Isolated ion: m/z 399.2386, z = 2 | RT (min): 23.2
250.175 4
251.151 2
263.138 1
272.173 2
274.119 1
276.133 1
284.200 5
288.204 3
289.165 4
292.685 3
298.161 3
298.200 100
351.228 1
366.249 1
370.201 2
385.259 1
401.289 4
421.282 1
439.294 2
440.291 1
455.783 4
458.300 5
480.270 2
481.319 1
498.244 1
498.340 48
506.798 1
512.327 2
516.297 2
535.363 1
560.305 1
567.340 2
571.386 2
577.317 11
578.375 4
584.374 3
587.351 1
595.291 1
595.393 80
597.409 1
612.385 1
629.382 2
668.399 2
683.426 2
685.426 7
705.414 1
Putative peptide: AMPPLLR [good, 90%]
PTMs: none | Monoisotopic mass: 796.4629 Da | Mass error: -0.4 ppm | Share of listed intensity explained: 72% | Cleavages seen: 4 of 6 | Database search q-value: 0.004 | Source protein: tRNA-cytidine(32) 2-sulfurtransferase (ttcA, Q1CZQ8) | Residues: 163-169
Peaks accounted for:
| m/z | ion |
|---|---|
| 288.204 | y2+ |
| 401.289 | y3+ |
| 498.340 | y4+ |
| 595.393 | y5+ |
| 298.200 | y5++ |
| 481.319 | y4-NH3+ |
| 421.282 | internal-PPLL |

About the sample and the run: Source organism: Myxococcus xanthus DK 1622. The sample: strain: DK1622 background; material: cells. The digest was prepared with trypsin. Recorded with HCD fragmentation (instrument: Orbitrap Exploris 480).